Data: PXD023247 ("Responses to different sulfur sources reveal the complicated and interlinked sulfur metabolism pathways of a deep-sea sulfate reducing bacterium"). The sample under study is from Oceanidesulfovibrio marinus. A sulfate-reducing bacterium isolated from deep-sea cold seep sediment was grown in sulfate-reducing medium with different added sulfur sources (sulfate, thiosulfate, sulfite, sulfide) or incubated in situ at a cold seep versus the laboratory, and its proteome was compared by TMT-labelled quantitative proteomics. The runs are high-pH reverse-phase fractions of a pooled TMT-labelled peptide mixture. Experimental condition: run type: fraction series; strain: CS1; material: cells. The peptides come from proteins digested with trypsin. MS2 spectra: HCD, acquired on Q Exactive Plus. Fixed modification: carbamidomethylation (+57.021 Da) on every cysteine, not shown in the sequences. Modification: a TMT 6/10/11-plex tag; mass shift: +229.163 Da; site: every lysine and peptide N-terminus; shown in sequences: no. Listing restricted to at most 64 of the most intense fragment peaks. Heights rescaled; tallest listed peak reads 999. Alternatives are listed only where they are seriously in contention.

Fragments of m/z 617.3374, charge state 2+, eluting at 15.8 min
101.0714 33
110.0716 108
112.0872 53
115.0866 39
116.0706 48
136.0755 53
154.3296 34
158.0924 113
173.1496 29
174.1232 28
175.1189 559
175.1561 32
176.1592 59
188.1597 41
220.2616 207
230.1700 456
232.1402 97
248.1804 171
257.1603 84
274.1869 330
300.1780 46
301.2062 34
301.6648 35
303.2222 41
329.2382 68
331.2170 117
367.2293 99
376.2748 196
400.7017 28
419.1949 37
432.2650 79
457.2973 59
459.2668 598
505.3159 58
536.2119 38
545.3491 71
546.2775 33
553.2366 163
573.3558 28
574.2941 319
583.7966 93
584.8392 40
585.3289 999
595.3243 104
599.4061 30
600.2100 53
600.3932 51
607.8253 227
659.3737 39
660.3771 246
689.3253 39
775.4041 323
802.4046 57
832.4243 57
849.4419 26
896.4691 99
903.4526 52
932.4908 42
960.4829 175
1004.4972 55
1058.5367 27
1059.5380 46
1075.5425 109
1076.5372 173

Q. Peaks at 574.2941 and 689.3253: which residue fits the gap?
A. Spacing 115.0312 -> aspartate (D), residue mass 115.0269.

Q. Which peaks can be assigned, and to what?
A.
  101.0714 Imm-Q
  112.0872 Imm-R-NH3
  158.0924 y1-NH3
  175.1189 y1
  230.1700 cleaved tag
  257.1603 y2-NH3
  274.1869 y2
  303.2222 a1
  331.2170 b1
  432.2650 b2
  459.2668 y4
  545.3491 b3
  574.2941 y5
  660.3771 b4
  689.3253 y6
  775.4041 b5
  802.4046 y7
  832.4243 b6
  903.4526 y8
  932.4908 a7
  960.4829 b7

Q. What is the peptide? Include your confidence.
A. TTLDDGQVR
Match confidence: 0.99
Runners-up: none in contention